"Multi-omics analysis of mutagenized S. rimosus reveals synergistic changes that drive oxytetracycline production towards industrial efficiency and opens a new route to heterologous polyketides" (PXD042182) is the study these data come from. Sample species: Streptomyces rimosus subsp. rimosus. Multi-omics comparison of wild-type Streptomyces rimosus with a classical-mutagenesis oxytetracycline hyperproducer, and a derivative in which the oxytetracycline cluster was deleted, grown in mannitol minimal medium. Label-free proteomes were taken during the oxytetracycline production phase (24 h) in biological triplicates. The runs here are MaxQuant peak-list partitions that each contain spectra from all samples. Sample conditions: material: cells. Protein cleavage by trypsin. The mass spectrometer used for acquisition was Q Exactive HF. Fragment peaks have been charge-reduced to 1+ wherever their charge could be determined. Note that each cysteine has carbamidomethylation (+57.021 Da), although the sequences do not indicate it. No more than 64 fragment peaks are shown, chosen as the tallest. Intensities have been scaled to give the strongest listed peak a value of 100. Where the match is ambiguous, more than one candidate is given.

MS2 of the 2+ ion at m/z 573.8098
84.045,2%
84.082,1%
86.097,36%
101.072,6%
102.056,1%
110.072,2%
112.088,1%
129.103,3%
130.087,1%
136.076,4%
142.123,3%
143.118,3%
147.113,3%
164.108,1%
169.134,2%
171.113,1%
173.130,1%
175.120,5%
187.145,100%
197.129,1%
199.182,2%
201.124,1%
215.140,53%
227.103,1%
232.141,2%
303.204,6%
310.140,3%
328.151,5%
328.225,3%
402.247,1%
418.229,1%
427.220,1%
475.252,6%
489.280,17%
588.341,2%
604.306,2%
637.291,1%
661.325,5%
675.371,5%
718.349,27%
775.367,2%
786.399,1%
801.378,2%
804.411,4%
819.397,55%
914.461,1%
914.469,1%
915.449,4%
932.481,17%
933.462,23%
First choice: TLITGGDSGIGR
ID confidence: 0.99
Modifications: none | Formula: C47H83N15O18 | Precursor error: +0.9 ppm | Intensity explained: 77% | Backbone bonds with an ion: 9 of 11 | Protein match: Oxidoreductase YghA (yghA, A0ABY3ZC41) | Taxon: Streptomyces rimosus | Neutral mass: 1145.605 Da | Order not shown by the fragments: T1-L2, G9-I10
Explained peaks: 86.097 -> immonium L/I; 112.088 -> immonium R-NH3; 143.118 -> int GI-CO; 171.113 -> int GI; 175.120 -> y1; 187.145 -> a2; 197.129 -> b2-H2O; 215.140 -> b2; 232.141 -> y2; 328.225 -> b3; 402.247 -> y4; 489.280 -> y5; 604.306 -> y6; 661.325 -> y7; 718.349 -> y8; 819.397 -> y9; 914.469 -> y10-H2O; 915.449 -> y10-NH3; 932.481 -> y10